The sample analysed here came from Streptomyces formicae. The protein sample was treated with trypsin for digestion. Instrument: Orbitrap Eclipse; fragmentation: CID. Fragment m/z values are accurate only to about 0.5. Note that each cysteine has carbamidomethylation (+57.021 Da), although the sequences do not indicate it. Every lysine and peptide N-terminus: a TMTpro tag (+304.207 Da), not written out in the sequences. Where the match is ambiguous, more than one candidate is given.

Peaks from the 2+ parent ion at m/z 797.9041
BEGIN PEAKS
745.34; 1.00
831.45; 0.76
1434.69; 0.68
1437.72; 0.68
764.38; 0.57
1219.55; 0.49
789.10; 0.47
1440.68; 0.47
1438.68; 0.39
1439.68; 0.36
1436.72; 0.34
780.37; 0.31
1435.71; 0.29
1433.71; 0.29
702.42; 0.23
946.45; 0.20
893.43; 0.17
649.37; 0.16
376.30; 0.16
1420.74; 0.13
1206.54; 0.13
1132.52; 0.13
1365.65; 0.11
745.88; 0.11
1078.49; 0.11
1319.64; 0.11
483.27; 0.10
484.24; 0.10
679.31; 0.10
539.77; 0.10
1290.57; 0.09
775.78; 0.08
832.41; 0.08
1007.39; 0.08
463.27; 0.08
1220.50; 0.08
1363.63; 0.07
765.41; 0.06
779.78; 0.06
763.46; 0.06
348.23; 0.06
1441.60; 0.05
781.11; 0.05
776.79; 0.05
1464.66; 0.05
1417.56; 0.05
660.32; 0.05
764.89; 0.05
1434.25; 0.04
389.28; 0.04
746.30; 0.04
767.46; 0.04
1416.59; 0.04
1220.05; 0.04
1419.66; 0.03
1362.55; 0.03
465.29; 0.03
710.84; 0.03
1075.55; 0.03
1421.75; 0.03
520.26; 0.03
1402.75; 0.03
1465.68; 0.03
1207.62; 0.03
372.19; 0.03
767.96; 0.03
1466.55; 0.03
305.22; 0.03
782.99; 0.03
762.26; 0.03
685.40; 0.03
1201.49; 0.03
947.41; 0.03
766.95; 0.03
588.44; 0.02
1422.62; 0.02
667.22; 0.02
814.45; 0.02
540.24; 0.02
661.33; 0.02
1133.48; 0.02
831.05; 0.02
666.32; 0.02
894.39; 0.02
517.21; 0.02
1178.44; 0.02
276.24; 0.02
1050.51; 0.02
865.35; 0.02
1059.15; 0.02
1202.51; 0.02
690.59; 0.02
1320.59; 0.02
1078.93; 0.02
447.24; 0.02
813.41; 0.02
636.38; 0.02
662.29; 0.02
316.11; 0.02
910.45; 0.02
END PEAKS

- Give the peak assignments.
  276.24: y2 | 389.28: y3 | 588.44: y5 | 702.42: y6 | 831.45: y7 | 946.45: y8 | 1075.55: y9 | 1132.52: y10 | 1219.55: y11 | 376.30: b1 | 463.27: b2 | 520.26: b3 | 649.37: b4 | 764.38: b5 | 893.43: b6 | 1007.39: b7 | 1078.49: b8 | 1206.54: b9 | 1319.64: b10 | 1420.74: b11 | 372.19: y3-NH3 | 685.40: y6-NH3 | 813.41: y7-H2O | 814.45: y7-NH3 | 1201.49: y11-H2O | 1402.75: b11-H2O | 348.23: a1 | 789.10: p-H2O++ | 832.41: y7 iso1 | 894.39: b6 iso1 | 947.41: y8 iso1 | 1133.48: y10 iso1 | 1207.62: b9 iso1 | 1320.59: b10 iso1 | 1421.75: b11 iso1

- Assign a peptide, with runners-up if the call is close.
    ASGEDENAQLTR, 99%

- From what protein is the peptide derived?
  LytR/CpsA/Psr regulator C-terminal domain-containing protein (KY5_2700c, A0A291Q845), residues 395 to 406.

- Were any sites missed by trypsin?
  None were missed.